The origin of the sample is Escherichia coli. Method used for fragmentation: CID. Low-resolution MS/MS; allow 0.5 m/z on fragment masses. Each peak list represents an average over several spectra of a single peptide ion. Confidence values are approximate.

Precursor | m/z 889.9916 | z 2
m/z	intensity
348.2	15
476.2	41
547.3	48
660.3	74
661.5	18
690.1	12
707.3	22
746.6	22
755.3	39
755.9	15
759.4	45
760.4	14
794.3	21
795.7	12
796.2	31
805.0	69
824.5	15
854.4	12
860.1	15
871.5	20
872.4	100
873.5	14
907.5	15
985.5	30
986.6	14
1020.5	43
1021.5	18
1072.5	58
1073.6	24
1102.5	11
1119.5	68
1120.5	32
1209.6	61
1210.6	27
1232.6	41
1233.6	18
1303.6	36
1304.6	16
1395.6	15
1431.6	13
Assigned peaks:
mz,ion
872.4,y10
660.3,y8
805.0,y17(2+)
1119.5,b11
1209.6,y13
1072.5,y12
547.3,y7
759.4,y9
1020.5,b10
476.2,y6
1232.6,b12
755.3,y16(2+)
1303.6,b13
1120.5,b11 iso1
985.5,y11
1210.6,y13 iso1
1073.6,y12 iso1
707.3,b7
794.3,b8
1021.5,b10 iso1
1233.6,b12 iso1
1304.6,b13 iso1
907.5,b9
1395.6,y15
348.2,y4
986.6,y11 iso1
873.5,y10 iso1
760.4,y9 iso1
1431.6,b15
854.4,y10-H2O or y18(2+)
690.1,b7-NH3
1102.5,b11-NH3
Possible sequences:
#1 AVVNGEHSLLVLAGAGSGK (prob. 99%)
Monoisotopic mass: 1777.9686 Da
Intensity explained: 88%
Bonds covered: 12 of 18
Species: Escherichia coli
Residues the ladder does not order: A1-V2, G5-E6, G14-A15, G16-K19